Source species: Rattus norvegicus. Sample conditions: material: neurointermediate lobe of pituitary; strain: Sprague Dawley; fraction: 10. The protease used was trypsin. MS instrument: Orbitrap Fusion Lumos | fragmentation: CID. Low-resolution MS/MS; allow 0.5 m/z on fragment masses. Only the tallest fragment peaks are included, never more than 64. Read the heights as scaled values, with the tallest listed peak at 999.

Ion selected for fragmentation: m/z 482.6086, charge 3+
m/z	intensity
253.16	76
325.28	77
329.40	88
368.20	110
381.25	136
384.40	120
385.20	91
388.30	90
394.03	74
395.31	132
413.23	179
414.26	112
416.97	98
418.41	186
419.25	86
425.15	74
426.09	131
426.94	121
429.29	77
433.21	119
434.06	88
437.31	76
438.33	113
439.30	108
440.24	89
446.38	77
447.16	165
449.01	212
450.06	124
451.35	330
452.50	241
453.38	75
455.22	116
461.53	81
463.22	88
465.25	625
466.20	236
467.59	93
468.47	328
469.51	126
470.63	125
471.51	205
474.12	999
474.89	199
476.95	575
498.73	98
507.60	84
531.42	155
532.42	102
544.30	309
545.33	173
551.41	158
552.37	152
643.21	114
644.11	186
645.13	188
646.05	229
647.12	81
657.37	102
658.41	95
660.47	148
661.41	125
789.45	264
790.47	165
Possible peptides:
1. [TMTpro]-LLEEIMTHR: near certain
Molecular formula: C57[13C]7H109N15[15N]2O18S
Monoisotopic mass: 1444.8033 Da
Error: +0.5 ppm
Share of listed intensity explained: 22%
Backbone bonds with an ion: 6 of 8
Protein: Structural maintenance of chromosomes protein 6 (Smc6, D4AB26)
Protein positions: 924-932
Residues the ladder does not order: T7-R9
Fragment annotation: 413.23: y3, 544.30: y4, 657.37: y5, 329.40: y5^2, 394.03: y6^2, 418.41: b1, 531.42: b2, 660.47: b3, 789.45: b4, 395.31: b4^2 or y3-18, 476.95: p-18^3, 790.47: b4 isotope